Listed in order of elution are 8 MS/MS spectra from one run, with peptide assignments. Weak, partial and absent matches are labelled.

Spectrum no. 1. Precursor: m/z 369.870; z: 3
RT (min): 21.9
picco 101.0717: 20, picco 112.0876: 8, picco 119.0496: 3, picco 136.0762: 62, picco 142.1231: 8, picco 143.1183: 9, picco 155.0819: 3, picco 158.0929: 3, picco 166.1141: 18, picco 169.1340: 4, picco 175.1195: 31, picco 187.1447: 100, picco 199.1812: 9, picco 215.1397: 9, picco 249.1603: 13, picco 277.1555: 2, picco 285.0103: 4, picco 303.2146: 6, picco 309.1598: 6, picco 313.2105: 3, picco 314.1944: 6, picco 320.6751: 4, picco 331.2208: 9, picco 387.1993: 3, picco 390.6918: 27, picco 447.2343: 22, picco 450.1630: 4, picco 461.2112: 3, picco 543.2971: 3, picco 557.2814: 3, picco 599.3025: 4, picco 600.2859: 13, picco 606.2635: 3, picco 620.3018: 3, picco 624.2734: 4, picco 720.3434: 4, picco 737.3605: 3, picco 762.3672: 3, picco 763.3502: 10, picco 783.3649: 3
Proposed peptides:
  TLIYGNN[Deamidated]RR | very strong, 98%
Calculated mass: 1106.5833 Da
Explained intensity: 76%
Cleavages seen: 5 of 8
Measured neutral mass: 1106.588 Da
Stretches of unproven order: T1-L2, G5-N7
Interpreted peaks:
picco 101.0717: 20 [unassigned], picco 112.0876: 8 [imm(R-NH3)], picco 119.0496: 3 [unassigned], picco 136.0762: 62 [imm(Y)], picco 142.1231: 8 [unassigned], picco 143.1183: 9 [unassigned], picco 155.0819: 3 [unassigned], picco 158.0929: 3 [y1-NH3], picco 166.1141: 18 [y2^2], picco 169.1340: 4 [unassigned], picco 175.1195: 31 [y1], picco 187.1447: 100 [a2], picco 199.1812: 9 [unassigned], picco 215.1397: 9 [b2], picco 249.1603: 13 [internal IY-CO], picco 277.1555: 2 [internal IY], picco 285.0103: 4 [unassigned], picco 303.2146: 6 [unassigned], picco 309.1598: 6 [y5^2], picco 313.2105: 3 [y2-H2O], picco 314.1944: 6 [y2-NH3], picco 320.6751: 4 [unassigned], picco 331.2208: 9 [y2], picco 387.1993: 3 [unassigned], picco 390.6918: 27 [y6^2], picco 447.2343: 22 [y7^2], picco 450.1630: 4 [internal YGNN[Deamidated]], picco 461.2112: 3 [unassigned], picco 543.2971: 3 [unassigned], picco 557.2814: 3 [unassigned], picco 599.3025: 4 [unassigned], picco 600.2859: 13 [y5-NH3], picco 606.2635: 3 [unassigned], picco 620.3018: 3 [unassigned], picco 624.2734: 4 [unassigned], picco 720.3434: 4 [unassigned], picco 737.3605: 3 [unassigned], picco 762.3672: 3 [unassigned], picco 763.3502: 10 [y6-NH3], picco 783.3649: 3 [unassigned]

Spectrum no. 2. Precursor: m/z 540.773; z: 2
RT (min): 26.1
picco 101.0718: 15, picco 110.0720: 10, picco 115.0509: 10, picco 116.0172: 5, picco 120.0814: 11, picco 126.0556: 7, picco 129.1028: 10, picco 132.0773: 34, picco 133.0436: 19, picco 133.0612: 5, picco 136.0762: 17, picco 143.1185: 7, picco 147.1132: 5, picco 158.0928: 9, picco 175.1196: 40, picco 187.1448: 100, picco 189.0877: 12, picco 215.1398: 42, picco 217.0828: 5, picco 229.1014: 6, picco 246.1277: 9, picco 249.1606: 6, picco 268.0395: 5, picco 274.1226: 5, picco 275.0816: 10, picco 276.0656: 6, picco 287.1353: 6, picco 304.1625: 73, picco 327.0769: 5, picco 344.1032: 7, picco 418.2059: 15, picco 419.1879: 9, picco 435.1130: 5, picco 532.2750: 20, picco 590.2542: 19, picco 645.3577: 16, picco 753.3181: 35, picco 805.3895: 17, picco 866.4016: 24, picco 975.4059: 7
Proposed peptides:
  TLIYGDNER | moderate, 75%
  something else | very weak, 25%
Measured neutral mass: 1079.531 Da
Interpreted peaks:
picco 101.0718: 15 [unassigned], picco 110.0720: 10 [unassigned], picco 115.0509: 10 [unassigned], picco 116.0172: 5 [unassigned], picco 120.0814: 11 [unassigned], picco 126.0556: 7 [unassigned], picco 129.1028: 10 [unassigned], picco 132.0773: 34 [unassigned], picco 133.0436: 19 [unassigned], picco 133.0612: 5 [unassigned], picco 136.0762: 17 [imm(Y)], picco 143.1185: 7 [unassigned], picco 147.1132: 5 [unassigned], picco 158.0928: 9 [y1-NH3], picco 175.1196: 40 [y1], picco 187.1448: 100 [a2], picco 189.0877: 12 [unassigned], picco 215.1398: 42 [b2], picco 217.0828: 5 [unassigned], picco 229.1014: 6 [unassigned], picco 246.1277: 9 [unassigned], picco 249.1606: 6 [unassigned], picco 268.0395: 5 [unassigned], picco 274.1226: 5 [unassigned], picco 275.0816: 10 [unassigned], picco 276.0656: 6 [unassigned], picco 287.1353: 6 [y2-NH3], picco 304.1625: 73 [y2], picco 327.0769: 5 [unassigned], picco 344.1032: 7 [unassigned], picco 418.2059: 15 [y3], picco 419.1879: 9 [unassigned], picco 435.1130: 5 [unassigned], picco 532.2750: 20 [unassigned], picco 590.2542: 19 [y5], picco 645.3577: 16 [unassigned], picco 753.3181: 35 [y6], picco 805.3895: 17 [unassigned], picco 866.4016: 24 [y7], picco 975.4059: 7 [unassigned]

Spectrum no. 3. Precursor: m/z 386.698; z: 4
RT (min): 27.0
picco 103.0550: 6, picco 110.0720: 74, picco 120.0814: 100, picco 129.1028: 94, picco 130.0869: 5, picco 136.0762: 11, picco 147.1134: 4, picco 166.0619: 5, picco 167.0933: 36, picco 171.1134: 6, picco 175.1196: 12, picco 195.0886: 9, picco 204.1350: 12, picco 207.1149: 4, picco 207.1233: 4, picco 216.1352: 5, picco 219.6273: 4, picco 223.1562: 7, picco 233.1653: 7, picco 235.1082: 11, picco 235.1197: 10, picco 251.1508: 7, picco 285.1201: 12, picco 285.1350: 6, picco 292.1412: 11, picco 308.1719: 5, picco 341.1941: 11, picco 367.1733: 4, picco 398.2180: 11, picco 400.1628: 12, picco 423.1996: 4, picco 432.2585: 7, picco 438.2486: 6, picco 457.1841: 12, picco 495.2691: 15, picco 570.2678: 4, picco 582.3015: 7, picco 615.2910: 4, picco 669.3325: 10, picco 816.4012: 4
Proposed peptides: none found
Measured neutral mass: 1542.763 Da

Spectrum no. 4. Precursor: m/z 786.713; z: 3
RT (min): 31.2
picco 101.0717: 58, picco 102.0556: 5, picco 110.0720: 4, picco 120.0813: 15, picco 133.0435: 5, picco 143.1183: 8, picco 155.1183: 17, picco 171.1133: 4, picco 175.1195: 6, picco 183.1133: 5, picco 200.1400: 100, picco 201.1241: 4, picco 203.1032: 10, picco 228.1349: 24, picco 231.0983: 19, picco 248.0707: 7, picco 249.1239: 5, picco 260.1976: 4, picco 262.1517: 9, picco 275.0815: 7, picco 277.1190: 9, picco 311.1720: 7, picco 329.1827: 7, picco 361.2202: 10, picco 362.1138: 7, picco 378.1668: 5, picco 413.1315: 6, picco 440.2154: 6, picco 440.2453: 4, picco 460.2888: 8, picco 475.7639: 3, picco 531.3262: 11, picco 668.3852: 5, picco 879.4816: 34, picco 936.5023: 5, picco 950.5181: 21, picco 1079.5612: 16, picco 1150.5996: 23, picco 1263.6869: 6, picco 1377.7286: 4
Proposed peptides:
  [Carbamidomethyl]-AVTEFESC[Carbamidomethyl]NLAEAPNHAVVSR | moderate, 70%
  something else | very weak, 30%
Measured neutral mass: 2357.117 Da
Interpreted peaks:
picco 101.0717: 58 [a1], picco 102.0556: 5 [imm(E)], picco 110.0720: 4 [imm(H)], picco 120.0813: 15 [imm(F)], picco 133.0435: 5 [imm(C(cam))], picco 143.1183: 8 [internal AV-CO], picco 155.1183: 17 [unassigned], picco 171.1133: 4 [internal AV], picco 175.1195: 6 [y1], picco 183.1133: 5 [internal VT-H2O], picco 200.1400: 100 [a2], picco 201.1241: 4 [internal VT], picco 203.1032: 10 [internal TE-CO], picco 228.1349: 24 [b2], picco 231.0983: 19 [internal TE], picco 248.0707: 7 [internal SC[Carbamidomethyl]], picco 249.1239: 5 [internal EF-CO], picco 260.1976: 4 [unassigned], picco 262.1517: 9 [y2], picco 275.0815: 7 [internal C[Carbamidomethyl]N], picco 277.1190: 9 [internal EF], picco 311.1720: 7 [b3-H2O], picco 329.1827: 7 [b3], picco 361.2202: 10 [y3], picco 362.1138: 7 [internal SC[Carbamidomethyl]N], picco 378.1668: 5 [internal TEF], picco 413.1315: 6 [unassigned], picco 440.2154: 6 [b4-H2O], picco 440.2453: 4 [y8^2], picco 460.2888: 8 [y4], picco 475.7639: 3 [y9^2], picco 531.3262: 11 [y5], picco 668.3852: 5 [y6], picco 879.4816: 34 [y8], picco 936.5023: 5 [unassigned], picco 950.5181: 21 [y9], picco 1079.5612: 16 [y10], picco 1150.5996: 23 [y11], picco 1263.6869: 6 [y12], picco 1377.7286: 4 [y13]

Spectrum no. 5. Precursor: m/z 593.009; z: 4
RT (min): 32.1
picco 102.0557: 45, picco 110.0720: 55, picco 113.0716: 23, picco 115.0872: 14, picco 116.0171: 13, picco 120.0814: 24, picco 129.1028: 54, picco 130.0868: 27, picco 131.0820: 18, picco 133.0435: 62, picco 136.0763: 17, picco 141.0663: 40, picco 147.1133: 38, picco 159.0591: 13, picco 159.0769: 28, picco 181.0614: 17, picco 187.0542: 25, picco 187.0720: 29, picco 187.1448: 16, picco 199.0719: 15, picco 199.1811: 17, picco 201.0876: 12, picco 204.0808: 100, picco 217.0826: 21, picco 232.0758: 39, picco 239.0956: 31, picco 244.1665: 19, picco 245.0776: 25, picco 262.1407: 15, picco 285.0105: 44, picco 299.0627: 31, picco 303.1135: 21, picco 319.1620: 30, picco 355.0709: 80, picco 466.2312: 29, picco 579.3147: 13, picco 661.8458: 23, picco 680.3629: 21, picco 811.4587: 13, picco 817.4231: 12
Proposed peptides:
  C[Carbamidomethyl]AADESAEN[Deamidated]C[Carbamidomethyl]DKSLHTLFGDK | moderate, 75%
  something else | very weak, 25%
Measured neutral mass: 2368.007 Da
Interpreted peaks:
picco 102.0557: 45 [imm(E)], picco 110.0720: 55 [imm(H)], picco 113.0716: 23 [unassigned], picco 115.0872: 14 [unassigned], picco 116.0171: 13 [unassigned], picco 120.0814: 24 [imm(F)], picco 129.1028: 54 [y1-H2O], picco 130.0868: 27 [y1-NH3], picco 131.0820: 18 [internal SA-CO], picco 133.0435: 62 [a1], picco 136.0763: 17 [unassigned], picco 141.0663: 40 [internal SA-H2O], picco 147.1133: 38 [y1], picco 159.0591: 13 [unassigned], picco 159.0769: 28 [internal SA], picco 181.0614: 17 [unassigned], picco 187.0542: 25 [unassigned], picco 187.0720: 29 [internal AD], picco 187.1448: 16 [unassigned], picco 199.0719: 15 [internal ES-H2O], picco 199.1811: 17 [unassigned], picco 201.0876: 12 [internal AE], picco 204.0808: 100 [a2], picco 217.0826: 21 [internal ES], picco 232.0758: 39 [b2], picco 239.0956: 31 [unassigned], picco 244.1665: 19 [unassigned], picco 245.0776: 25 [internal DE], picco 262.1407: 15 [y2], picco 285.0105: 44 [unassigned], picco 299.0627: 31 [unassigned], picco 303.1135: 21 [b3], picco 319.1620: 30 [y3], picco 355.0709: 80 [unassigned], picco 466.2312: 29 [y4], picco 579.3147: 13 [y5], picco 661.8458: 23 [unassigned], picco 680.3629: 21 [y6], picco 811.4587: 13 [unassigned], picco 817.4231: 12 [y7]

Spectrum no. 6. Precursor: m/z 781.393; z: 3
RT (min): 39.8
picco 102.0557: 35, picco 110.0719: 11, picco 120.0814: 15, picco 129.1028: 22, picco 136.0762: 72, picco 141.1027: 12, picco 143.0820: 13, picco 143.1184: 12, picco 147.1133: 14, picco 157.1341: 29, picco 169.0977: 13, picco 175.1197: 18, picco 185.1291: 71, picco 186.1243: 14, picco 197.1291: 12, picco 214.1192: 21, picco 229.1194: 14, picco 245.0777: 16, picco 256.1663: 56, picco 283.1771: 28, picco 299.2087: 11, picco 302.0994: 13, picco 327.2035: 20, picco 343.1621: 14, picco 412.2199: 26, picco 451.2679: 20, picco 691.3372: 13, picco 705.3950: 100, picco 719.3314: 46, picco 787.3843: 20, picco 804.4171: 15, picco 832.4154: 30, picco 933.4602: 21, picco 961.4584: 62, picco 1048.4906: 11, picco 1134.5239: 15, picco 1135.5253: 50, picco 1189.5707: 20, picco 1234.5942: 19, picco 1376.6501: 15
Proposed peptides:
  RPC[Carbamidomethyl]FSALELDEGYVPK[Carbamidomethyl]EFK | very weak, 25%
  RPC[Carbamidomethyl]FSALELDEGYVPKE[Carbamidomethyl]FK | very weak, 15%
  something else | weak, 60%
These differ only in where the modification sits.
Measured neutral mass: 2341.157 Da
Interpreted peaks (first sequence):
picco 102.0557: 35 [imm(E)], picco 110.0719: 11 [unassigned], picco 120.0814: 15 [imm(F)], picco 129.1028: 22 [y1-H2O], picco 136.0762: 72 [imm(Y)], picco 141.1027: 12 [unassigned], picco 143.0820: 13 [unassigned], picco 143.1184: 12 [unassigned], picco 147.1133: 14 [y1], picco 157.1341: 29 [unassigned], picco 169.0977: 13 [unassigned], picco 175.1197: 18 [unassigned], picco 185.1291: 71 [unassigned], picco 186.1243: 14 [unassigned], picco 197.1291: 12 [unassigned], picco 214.1192: 21 [unassigned], picco 229.1194: 14 [unassigned], picco 245.0777: 16 [unassigned], picco 256.1663: 56 [unassigned], picco 283.1771: 28 [unassigned], picco 299.2087: 11 [unassigned], picco 302.0994: 13 [internal DEG], picco 327.2035: 20 [unassigned], picco 343.1621: 14 [unassigned], picco 412.2199: 26 [internal PK[Carbamidomethyl]E], picco 451.2679: 20 [unassigned], picco 691.3372: 13 [a6], picco 705.3950: 100 [y5], picco 719.3314: 46 [b6], picco 787.3843: 20 [unassigned], picco 804.4171: 15 [a7], picco 832.4154: 30 [b7], picco 933.4602: 21 [a8], picco 961.4584: 62 [b8], picco 1048.4906: 11 [unassigned], picco 1134.5239: 15 [unassigned], picco 1135.5253: 50 [unassigned], picco 1189.5707: 20 [b10], picco 1234.5942: 19 [unassigned], picco 1376.6501: 15 [unassigned]

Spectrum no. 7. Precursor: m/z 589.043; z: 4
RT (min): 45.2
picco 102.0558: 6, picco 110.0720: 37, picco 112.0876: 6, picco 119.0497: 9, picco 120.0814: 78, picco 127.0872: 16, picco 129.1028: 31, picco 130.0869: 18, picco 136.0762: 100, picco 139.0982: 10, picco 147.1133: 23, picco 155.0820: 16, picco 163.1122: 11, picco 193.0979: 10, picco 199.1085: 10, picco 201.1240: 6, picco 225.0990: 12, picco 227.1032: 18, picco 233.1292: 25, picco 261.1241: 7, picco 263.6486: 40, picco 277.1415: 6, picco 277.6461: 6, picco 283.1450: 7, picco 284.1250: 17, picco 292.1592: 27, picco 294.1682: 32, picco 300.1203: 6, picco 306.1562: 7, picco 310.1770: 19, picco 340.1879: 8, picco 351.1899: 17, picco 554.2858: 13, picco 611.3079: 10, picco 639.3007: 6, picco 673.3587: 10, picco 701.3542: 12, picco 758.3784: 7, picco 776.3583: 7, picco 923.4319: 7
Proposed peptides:
  RHPYFYGPE[Carbamidomethyl]LLFHAEEYK | very weak, 20%
  [Carbamidomethyl]-RHPYFYGPELLFHAEEYK | very weak, 10%
  RH[Carbamidomethyl]PYFYGPELLFHAEEYK | very weak, 5%
  something else | moderate, 65%
These differ only in where the modification sits.
Measured neutral mass: 2352.143 Da
Interpreted peaks (first sequence):
picco 102.0558: 6 [imm(E)], picco 110.0720: 37 [imm(H)], picco 112.0876: 6 [imm(R-NH3)], picco 119.0497: 9 [unassigned], picco 120.0814: 78 [imm(F)], picco 127.0872: 16 [internal GP-CO], picco 129.1028: 31 [y1-H2O], picco 130.0869: 18 [y1-NH3], picco 136.0762: 100 [imm(Y)], picco 139.0982: 10 [unassigned], picco 147.1133: 23 [y1], picco 155.0820: 16 [internal GP], picco 163.1122: 11 [unassigned], picco 193.0979: 10 [unassigned], picco 199.1085: 10 [unassigned], picco 201.1240: 6 [unassigned], picco 225.0990: 12 [unassigned], picco 227.1032: 18 [unassigned], picco 233.1292: 25 [internal PY-CO], picco 261.1241: 7 [internal PY], picco 263.6486: 40 [unassigned], picco 277.1415: 6 [b2-NH3], picco 277.6461: 6 [b4^2], picco 283.1450: 7 [unassigned], picco 284.1250: 17 [internal PE[Carbamidomethyl]], picco 292.1592: 27 [unassigned], picco 294.1682: 32 [b2], picco 300.1203: 6 [unassigned], picco 306.1562: 7 [unassigned], picco 310.1770: 19 [y2], picco 340.1879: 8 [unassigned], picco 351.1899: 17 [unassigned], picco 554.2858: 13 [b4], picco 611.3079: 10 [unassigned], picco 639.3007: 6 [y5], picco 673.3587: 10 [a5], picco 701.3542: 12 [b5], picco 758.3784: 7 [unassigned], picco 776.3583: 7 [y6], picco 923.4319: 7 [y7]

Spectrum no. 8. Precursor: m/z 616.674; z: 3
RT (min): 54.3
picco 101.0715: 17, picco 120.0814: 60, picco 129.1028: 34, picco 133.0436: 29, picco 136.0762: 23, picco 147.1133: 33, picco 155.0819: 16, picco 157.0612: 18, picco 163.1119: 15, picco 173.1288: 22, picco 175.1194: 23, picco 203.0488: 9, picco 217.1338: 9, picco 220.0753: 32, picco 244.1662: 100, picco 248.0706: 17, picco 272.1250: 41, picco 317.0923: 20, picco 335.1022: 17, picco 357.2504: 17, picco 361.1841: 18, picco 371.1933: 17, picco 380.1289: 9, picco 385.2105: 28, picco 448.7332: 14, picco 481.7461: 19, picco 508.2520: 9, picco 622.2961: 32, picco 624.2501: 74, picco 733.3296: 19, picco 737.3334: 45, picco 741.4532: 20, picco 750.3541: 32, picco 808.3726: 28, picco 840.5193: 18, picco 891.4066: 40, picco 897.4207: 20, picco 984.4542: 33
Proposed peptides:
  M[Oxidation]S[Dehydrated]YPFLATVVDGVLLPK | moderate, 80%
  something else | very weak, 20%
Measured neutral mass: 1847.000 Da
Interpreted peaks:
picco 101.0715: 17 [unassigned], picco 120.0814: 60 [imm(F)], picco 129.1028: 34 [y1-H2O], picco 133.0436: 29 [unassigned], picco 136.0762: 23 [imm(Y)], picco 147.1133: 33 [y1], picco 155.0819: 16 [unassigned], picco 157.0612: 18 [unassigned], picco 163.1119: 15 [unassigned], picco 173.1288: 22 [unassigned], picco 175.1194: 23 [unassigned], picco 203.0488: 9 [unassigned], picco 217.1338: 9 [unassigned], picco 220.0753: 32 [unassigned], picco 244.1662: 100 [y2], picco 248.0706: 17 [unassigned], picco 272.1250: 41 [internal VDG], picco 317.0923: 20 [unassigned], picco 335.1022: 17 [unassigned], picco 357.2504: 17 [y3], picco 361.1841: 18 [unassigned], picco 371.1933: 17 [internal VVDG], picco 380.1289: 9 [b3], picco 385.2105: 28 [internal DGVL], picco 448.7332: 14 [unassigned], picco 481.7461: 19 [unassigned], picco 508.2520: 9 [unassigned], picco 622.2961: 32 [unassigned], picco 624.2501: 74 [b5], picco 733.3296: 19 [unassigned], picco 737.3334: 45 [b6], picco 741.4532: 20 [y7], picco 750.3541: 32 [unassigned], picco 808.3726: 28 [b7], picco 840.5193: 18 [y8], picco 891.4066: 40 [b8-H2O], picco 897.4207: 20 [unassigned], picco 984.4542: 33 [unassigned]

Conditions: The sample was taken from Equus caballus. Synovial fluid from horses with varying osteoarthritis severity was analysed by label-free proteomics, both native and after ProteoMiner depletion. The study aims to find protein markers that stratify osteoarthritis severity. Sample details: material: synovial fluid; extract: native (no depletion). enzyme=trypsin. Data were collected on Q Exactive.